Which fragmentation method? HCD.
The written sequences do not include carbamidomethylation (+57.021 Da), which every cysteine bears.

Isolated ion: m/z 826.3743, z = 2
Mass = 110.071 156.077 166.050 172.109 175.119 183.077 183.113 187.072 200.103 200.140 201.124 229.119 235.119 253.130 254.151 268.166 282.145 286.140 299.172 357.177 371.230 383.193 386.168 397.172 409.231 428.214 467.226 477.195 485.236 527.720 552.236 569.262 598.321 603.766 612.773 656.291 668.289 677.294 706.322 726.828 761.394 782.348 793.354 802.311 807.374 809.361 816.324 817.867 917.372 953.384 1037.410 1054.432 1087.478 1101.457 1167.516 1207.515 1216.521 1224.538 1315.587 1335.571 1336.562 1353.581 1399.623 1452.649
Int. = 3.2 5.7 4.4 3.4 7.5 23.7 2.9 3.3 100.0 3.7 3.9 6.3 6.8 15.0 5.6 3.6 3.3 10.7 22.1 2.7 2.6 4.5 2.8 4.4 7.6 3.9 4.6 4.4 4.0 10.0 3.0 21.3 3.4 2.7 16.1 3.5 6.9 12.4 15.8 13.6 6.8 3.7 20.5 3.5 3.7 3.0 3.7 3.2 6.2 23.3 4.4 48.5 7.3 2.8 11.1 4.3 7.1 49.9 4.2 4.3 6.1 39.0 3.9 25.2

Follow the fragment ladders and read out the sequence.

The neutral mass calculated from the precursor m/z 826.3743 and charge 2+ is 1650.734 Da.

The y series goes from the C-terminus, and its starting value is water plus a proton (19.018):
y1 156.077: +137.059 = H
y2 253.130: +97.053 = P
y3 409.231: +156.101 = R
y4 569.262: +160.031 = C(+57.02)
y5 706.322: +137.060 = H
y6 793.354: +87.032 = S
y7 953.384: +160.030 = C(+57.02)
y8 1054.432: +101.048 = T
y9 1167.516: +113.084 = L/I
y10 1224.538: +57.022 = G
y11 1353.581: +129.043 = E
y12 1452.649: +99.068 = V
Gap from the last y ion to MH+: 199.09 = a gap that may be A + Q (this step gives no order)

b ions in order from the N-terminus, measured from a proton (1.007):
b2 200.103: +199.096 = a gap that may be A + Q (this step gives no order)
b3 299.172: +99.069 = V
b4 428.214: +129.042 = E
b5 485.236: +57.022 = G
b6 598.321: +113.085 = L/I
b(n) 1399.623: +801.302 = a gap of unknown composition
From the last b ion to the whole peptide (MH+, less water): 234.11 = a gap that may be A + Y, or F + S, or H + P (this step gives no order)

Together the steps give [gap 199.096]VEGLTCSHCRPH, with each open stretch written as its mass. Read L as L or I.

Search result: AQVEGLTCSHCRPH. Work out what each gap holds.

- AQ: calculated 199.096, observed 199.096
The peptide's calculated mass is 1650.735 Da.

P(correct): 99%
Peak assignments: 156.077 y1, 253.130 y2, 409.231 y3, 569.262 y4, 706.322 y5, 793.354 y6, 953.384 y7, 477.195 y7^2, 1054.432 y8, 527.720 y8^2, 1167.516 y9, 1224.538 y10, 612.773 y10^2, 1353.581 y11, 677.294 y11^2, 1452.649 y12, 726.828 y12^2, 200.103 b2, 299.172 b3, 428.214 b4, 485.236 b5, 598.321 b6, 1399.623 b12, 235.119 y2-H2O, 552.236 y4-NH3, 1037.410 y8-NH3, 1207.515 y10-NH3, 603.766 y10-H2O^2, 1335.571 y11-H2O, 1336.562 y11-NH3, 668.289 y11-H2O^2, 782.348 y13-NH3^2, 183.077 b2-NH3, 282.145 b3-NH3, 467.226 b5-H2O, 172.109 a2, 817.867 prec-NH3^2, 187.072 int. EG, 201.124 int. VE-CO, 229.119 int. VE, 286.140 int. VEG, 357.177 int. QVE, 110.071 immonium H